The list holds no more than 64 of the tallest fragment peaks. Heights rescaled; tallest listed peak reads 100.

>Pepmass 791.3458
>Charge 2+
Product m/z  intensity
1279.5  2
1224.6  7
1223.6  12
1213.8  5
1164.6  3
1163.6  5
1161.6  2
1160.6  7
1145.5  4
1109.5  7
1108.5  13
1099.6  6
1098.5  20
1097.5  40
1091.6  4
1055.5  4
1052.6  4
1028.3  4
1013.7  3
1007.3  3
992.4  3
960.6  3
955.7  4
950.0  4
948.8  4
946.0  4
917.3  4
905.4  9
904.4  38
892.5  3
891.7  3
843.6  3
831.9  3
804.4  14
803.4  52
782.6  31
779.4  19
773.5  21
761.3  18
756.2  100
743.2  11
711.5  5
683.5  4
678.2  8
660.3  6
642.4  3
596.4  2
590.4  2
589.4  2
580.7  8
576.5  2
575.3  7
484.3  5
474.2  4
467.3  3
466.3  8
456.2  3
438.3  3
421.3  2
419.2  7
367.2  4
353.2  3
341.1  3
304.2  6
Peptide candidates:
- DGSVDGFTPMGVDER [0.99]
Mods: none | Intensity explained: 47% | Bonds covered: 7 of 14 | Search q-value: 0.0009 | Measured neutral mass: 1580.677 Da | Stretches of unproven order: D1-V4, G6-F7, P9-M10, G11-V12, E14-R15
Peak identities: y2 +ER 304.2; y3 +D 419.2; y5 +GV 575.3; y7 +PM 803.4; y8 +T 904.4; y10 +GF 1108.5; y11 +D 1223.6; b5 474.2; b7 +GF 678.2; b8 +T 779.4; b10 +PM 1007.3; b12 +GV 1163.6; y10-NH3 1091.6; b4-H2O 341.1; b5-H2O 456.2; b7-H2O 660.3; b8-H2O 761.3; b12-H2O 1145.5; p-H2O++ 782.6; y7 iso1 804.4; y8 iso1 905.4; y10 iso1 1109.5; b12 iso1 1164.6; y11 iso1 1224.6

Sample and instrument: This one is from Arabidopsis thaliana. Digest: trypsin. The spectra were recorded on LTQ Orbitrap Velos. Fragment tolerance: 0.5 m/z.